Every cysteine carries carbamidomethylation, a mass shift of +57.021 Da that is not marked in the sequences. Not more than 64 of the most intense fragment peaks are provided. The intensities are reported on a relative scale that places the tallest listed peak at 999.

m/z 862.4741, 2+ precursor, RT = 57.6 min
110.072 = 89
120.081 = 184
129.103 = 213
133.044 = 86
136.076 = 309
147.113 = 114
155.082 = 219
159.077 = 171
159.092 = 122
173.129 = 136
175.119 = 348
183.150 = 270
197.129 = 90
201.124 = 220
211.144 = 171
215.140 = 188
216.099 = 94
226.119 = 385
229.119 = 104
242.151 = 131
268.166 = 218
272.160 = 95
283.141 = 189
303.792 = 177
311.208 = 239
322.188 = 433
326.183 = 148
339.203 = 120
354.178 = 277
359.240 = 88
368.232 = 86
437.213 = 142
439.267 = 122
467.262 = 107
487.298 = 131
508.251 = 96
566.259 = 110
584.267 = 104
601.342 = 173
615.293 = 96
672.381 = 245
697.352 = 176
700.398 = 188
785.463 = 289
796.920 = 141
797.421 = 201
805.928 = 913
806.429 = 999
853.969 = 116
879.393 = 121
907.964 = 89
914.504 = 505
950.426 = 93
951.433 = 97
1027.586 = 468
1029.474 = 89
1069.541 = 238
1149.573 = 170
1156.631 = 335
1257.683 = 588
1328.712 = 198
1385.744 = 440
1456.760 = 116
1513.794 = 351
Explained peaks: 155.082 internal-PG, 175.119 y1, 183.150 a2, 211.144 b2, 226.119 internal-PGA, 242.151 internal-QI, 268.166 b3, 283.141 internal-PGAG, 311.208 a4, 339.203 b4, 354.178 internal-PGAGA, 359.240 y3, 439.267 a6, 467.262 b6, 487.298 y4, 601.342 y5, 672.381 y6, 697.352 b8, 785.463 y7, 796.920 y16-H2O++, 797.421 y16-NH3++, 805.928 y16++, 806.429 y16++ M+1, 914.504 y8, 1027.586 y9, 1156.631 y10, 1257.683 y11, 1328.712 y12, 1385.744 y13, 1513.794 y15
Likeliest peptide: LPGAGATEIELANQIAR
Conf.: 0.99
Close rivals: none found
Mods: none
Chemical formula: C74H126N22O25
Calculated monoisotopic mass: 1722.9264 Da
Precursor mass error: +4.2 ppm
Bonds covered: 15 of 16
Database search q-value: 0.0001
Precursor neutral mass: 1722.934 Da
Order taken from the database: I15-A16

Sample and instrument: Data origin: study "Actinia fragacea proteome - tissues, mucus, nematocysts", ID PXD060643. Species: Actinia fragacea. Peptides were generated by digestion with trypsin. Fragmentation: HCD; instrument: Q Exactive HF.